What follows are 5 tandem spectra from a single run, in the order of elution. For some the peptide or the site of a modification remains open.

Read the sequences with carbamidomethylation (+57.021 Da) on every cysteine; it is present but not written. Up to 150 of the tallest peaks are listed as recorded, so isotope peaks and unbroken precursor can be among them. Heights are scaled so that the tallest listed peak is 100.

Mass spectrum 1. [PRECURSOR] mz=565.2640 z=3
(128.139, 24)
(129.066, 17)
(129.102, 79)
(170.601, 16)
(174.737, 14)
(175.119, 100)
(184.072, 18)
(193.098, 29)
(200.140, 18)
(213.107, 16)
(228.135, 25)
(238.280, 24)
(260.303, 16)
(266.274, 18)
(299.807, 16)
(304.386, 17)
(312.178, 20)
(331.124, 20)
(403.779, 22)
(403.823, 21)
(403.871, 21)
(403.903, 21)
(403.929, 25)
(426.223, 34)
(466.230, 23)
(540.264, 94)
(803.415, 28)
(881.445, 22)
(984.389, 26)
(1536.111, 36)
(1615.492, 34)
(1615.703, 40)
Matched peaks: [(175.119, "y1 +R"), (312.178, "y2 +H"), (426.223, "y3 +N"), (540.264, "y4 +N"), (881.445, "y7 +NNL"), (129.066, "b2 +GA")]
Suggested sequence: GALNNDNNNNLNNHR
P(correct): 90%
Elemental formula: C65H104N28O26
Calculated mass: 1692.7677 Da
Share of listed intensity explained: 31%
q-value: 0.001
Stretches of unproven order: G1-A2, L3-N8, N9-L11

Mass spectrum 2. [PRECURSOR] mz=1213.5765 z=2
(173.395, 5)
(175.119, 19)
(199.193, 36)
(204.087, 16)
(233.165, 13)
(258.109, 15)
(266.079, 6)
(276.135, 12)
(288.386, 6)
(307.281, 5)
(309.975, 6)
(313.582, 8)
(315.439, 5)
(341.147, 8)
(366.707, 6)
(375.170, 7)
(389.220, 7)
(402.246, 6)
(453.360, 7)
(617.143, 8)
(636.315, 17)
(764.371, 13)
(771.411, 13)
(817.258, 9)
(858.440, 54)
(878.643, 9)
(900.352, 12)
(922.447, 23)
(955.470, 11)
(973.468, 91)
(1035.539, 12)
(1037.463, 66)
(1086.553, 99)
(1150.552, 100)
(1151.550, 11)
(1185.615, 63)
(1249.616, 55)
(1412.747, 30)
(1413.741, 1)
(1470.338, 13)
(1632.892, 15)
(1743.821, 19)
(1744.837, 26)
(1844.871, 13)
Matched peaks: [(175.119, "y1 +R"), (402.246, "y3 +NI"), (636.315, "y5 +SM(+15.99)"), (764.371, "y6 +Q"), (922.447, "y8 +SA"), (1037.463, "y9 +D"), (1150.552, "y10 +I"), (1249.616, "y11 +V"), (389.220, "b3 +LFQ"), (771.411, "y7-CH4SO"), (858.440, "y8-CH4SO"), (973.468, "y9-CH4SO"), (1086.553, "y10-CH4SO"), (1185.615, "y11-CH4SO"), (1412.747, "y13-CH4SO"), (233.165, "a2"), (375.170, "internal M(+15.99)NI"), (1151.550, "y10+i"), (1413.741, "y13-CH4SO+i")]
Suggested sequence: LFQETGNCNLVIDSAQSM(+15.99)NIR
P(correct): 90%
Elemental formula: C100H164N30O36S2
Calculated mass: 2425.1366 Da
Share of listed intensity explained: 70%
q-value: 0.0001
Stretches of unproven order: L1-Q3, E4-L10, S14-A15, S17-M18, N19-I20

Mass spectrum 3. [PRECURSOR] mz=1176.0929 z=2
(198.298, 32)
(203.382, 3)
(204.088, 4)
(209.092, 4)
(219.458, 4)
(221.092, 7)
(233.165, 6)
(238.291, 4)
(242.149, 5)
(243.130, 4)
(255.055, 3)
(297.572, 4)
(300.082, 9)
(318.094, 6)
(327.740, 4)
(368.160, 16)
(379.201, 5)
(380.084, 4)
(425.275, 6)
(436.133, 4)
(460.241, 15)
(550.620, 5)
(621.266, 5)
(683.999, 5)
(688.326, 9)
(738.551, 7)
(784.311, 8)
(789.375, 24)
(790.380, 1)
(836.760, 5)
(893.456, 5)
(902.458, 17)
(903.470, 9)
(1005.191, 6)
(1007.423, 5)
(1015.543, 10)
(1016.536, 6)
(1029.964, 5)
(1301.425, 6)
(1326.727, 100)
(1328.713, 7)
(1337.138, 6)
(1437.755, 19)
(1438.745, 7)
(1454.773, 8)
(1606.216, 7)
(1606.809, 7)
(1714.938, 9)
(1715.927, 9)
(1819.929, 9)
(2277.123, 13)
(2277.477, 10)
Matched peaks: [(460.241, "y4"), (688.326, "y6 +NN"), (789.375, "y7 +T"), (902.458, "y8 +I"), (1015.543, "y9 +L"), (1326.727, "y12 +PTI"), (1454.773, "y13 +Q"), (1714.938, "y15 +FI"), (318.094, "b3 +DDS"), (784.311, "b7"), (1437.755, "y13-NH3"), (300.082, "b3-H2O"), (221.092, "internal GY"), (242.149, "internal IQ"), (368.160, "internal GYF"), (425.275, "internal PTIL"), (790.380, "y7+i"), (1715.927, "y15+i")]
Suggested sequence: DDSVGYFIQPTILITNNPTDK
P(correct): 99%
Elemental formula: C105H163N25O36
Calculated mass: 2350.1693 Da
Share of listed intensity explained: 56%
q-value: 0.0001
Stretches of unproven order: D1-S3, V4-Y6, P10-I12, P18-K21

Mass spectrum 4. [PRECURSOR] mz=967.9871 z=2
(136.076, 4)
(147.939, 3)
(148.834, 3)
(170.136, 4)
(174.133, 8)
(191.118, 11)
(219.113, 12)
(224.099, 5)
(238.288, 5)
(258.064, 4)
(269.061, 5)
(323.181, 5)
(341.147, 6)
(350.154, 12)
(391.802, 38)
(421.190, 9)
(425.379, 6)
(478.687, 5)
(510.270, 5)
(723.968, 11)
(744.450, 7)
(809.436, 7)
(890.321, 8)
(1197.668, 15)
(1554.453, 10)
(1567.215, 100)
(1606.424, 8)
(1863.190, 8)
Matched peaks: [(744.450, "y6"), (1197.668, "y10"), (219.113, "b2 +AF"), (350.154, "b3 +M"), (421.190, "b4 +A"), (191.118, "a2"), (341.147, "internal PNE")]
Suggested sequence: AFMAADMPNELIELLEK
P(correct): 90%
Elemental formula: C86H139N19O27S2
Calculated mass: 1933.9529 Da
Share of listed intensity explained: 22%
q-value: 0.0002
Stretches of unproven order: A1-F2, A5-M7, P8-L11, I12-K17

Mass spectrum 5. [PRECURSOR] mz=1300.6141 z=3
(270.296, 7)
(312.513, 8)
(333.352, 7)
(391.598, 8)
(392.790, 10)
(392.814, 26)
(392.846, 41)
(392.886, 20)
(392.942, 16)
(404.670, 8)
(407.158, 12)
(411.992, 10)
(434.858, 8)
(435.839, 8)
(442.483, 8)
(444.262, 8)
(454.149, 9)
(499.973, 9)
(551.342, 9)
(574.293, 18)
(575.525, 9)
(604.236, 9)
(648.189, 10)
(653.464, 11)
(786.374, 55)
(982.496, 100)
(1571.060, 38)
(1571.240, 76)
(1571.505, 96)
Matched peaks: [(574.293, "y5"), (786.374, "y7 +PD"), (982.496, "y9 +PV"), (407.158, "b3 +DYQ")]
Suggested sequence: DYQLVDIKDGFLSLMGEDLNM(+15.99)FEDIPVPDNEVGR
P(correct): 35%
Competing matches: DYQLVDIKDGFLSLM(+15.99)GEDLNMFEDIPVPDNEVGR 25%

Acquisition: The sample analysed here came from Schistosoma mansoni. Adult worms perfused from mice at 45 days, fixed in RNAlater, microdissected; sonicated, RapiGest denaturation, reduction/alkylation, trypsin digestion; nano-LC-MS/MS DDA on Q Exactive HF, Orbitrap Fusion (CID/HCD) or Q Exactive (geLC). Recorded for this sample: material: esophageal fragment; time: adult, 45 days after mouse infection. Digestion was done with trypsin.